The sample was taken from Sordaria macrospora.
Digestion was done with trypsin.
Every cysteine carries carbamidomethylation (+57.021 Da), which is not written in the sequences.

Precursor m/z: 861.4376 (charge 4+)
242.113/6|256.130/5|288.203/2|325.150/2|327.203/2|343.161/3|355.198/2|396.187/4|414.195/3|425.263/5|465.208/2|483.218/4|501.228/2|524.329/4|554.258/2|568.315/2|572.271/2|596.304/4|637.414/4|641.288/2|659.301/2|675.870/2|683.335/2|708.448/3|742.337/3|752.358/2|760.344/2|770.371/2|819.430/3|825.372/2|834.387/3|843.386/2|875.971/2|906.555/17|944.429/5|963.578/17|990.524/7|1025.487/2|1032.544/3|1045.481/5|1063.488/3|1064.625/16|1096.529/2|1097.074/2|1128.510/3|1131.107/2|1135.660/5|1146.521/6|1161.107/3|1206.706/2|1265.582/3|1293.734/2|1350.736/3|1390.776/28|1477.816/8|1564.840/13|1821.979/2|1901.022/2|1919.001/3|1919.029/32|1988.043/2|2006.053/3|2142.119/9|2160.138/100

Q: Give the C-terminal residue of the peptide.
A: Arginine, symbol R.

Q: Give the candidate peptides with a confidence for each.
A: TTASASASTTTTTTPGSPSGISSPSAATGPTALVHIR
P(correct): 99%

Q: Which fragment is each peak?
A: 242.113 [PGS internal], 256.130 [b(3)-H2O+], 288.203 [y(2)+], 343.161 [b(4)-H2O+], 355.198 [PSGI internal], 414.195 [b(5)-H2O+], 425.263 [y(3)+], 483.218 [PGSPSG internal], 501.228 [b(6)-H2O+], 524.329 [y(4)+], 572.271 [b(7)-H2O+], 637.414 [y(5)+], 659.301 [b(8)-H2O+], 708.448 [y(6)+], 760.344 [b(9)-H2O+], 906.555 [y(8)+], 963.578 [y(9)+], 1063.488 [b(12)-H2O+], 1064.625 [y(10)+], 1131.107 [y(24)++], 1135.660 [y(11)+], 1206.706 [y(12)+], 1265.582 [b(14)-H2O+], 1293.734 [y(13)+], 1390.776 [y(14)+], 1477.816 [y(15)+], 1564.840 [y(16)+], 1821.979 [y(19)+], 1901.022 [y(20)-H2O+], 1919.029 [y(20)+], 1988.043 [y(21)-H2O+], 2006.053 [y(21)+], 2142.119 [y(23)-H2O+], 2160.138 [y(23)+]